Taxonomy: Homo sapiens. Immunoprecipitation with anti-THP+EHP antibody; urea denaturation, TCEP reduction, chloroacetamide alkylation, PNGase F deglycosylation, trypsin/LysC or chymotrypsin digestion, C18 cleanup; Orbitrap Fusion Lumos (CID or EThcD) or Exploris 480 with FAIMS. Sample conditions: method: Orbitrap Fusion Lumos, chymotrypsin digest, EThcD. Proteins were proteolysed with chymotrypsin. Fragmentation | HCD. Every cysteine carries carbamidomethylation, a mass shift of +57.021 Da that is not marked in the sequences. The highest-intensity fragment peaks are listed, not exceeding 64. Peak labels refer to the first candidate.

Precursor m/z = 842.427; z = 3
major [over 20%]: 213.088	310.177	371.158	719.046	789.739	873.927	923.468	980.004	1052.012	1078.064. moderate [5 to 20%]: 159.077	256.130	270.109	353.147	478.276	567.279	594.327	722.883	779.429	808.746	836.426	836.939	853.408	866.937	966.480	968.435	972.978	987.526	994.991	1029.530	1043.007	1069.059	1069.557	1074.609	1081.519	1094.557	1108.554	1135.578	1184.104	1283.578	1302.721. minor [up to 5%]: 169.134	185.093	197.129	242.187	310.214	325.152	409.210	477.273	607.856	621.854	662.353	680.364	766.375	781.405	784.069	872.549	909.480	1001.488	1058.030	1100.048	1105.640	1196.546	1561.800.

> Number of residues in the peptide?
24 amino acid residues.

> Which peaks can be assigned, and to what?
[(310.177, "y2 +KY"), (594.327, "y5 +GNI"), (766.375, "y7 +GD"), (853.408, "y8 +S"), (968.435, "y9 +D"), (1081.519, "y10 +I"), (1196.546, "y11 +D"), (1283.578, "y12 +S"), (873.927, "y16++"), (923.468, "y17++ +V"), (980.004, "y18++ +L"), (1029.530, "y19++ +V"), (1078.064, "y20++ +P"), (1135.578, "y21++ +D"), (1184.104, "y22++ +P"), (789.739, "y22+++"), (808.746, "y23+++ +G"), (159.077, "b2 +TG"), (256.130, "b3 +P"), (371.158, "b4 +D"), (567.279, "b6 +PV"), (680.364, "b7 +L"), (779.429, "b8 +V"), (1105.640, "b11 +GRL"), (621.854, "b12++ +H"), (722.883, "b14++ +SD"), (836.939, "b16++ +ID"), (966.480, "b19++ +SGD"), (994.991, "b20++ +G"), (1052.012, "b21++ +N"), (1108.554, "b22++ +I"), (1069.059, "y20-H2O++"), (1069.557, "y20-NH3++"), (353.147, "b4-H2O"), (662.353, "b7-H2O"), (1043.007, "b21-H2O++"), (1100.048, "b22-NH3++"), (836.426, "p-H2O+++"), (169.134, "int PV-CO"), (185.093, "int PD-CO"), (197.129, "int PV"), (213.088, "int PD"), (242.187, "int IK"), (270.109, "int GPD"), (310.214, "int PVL"), (409.210, "int PDPV")]

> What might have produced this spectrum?
#1 TGPDPVLVGRLHSDIDSGDGNIKY | secure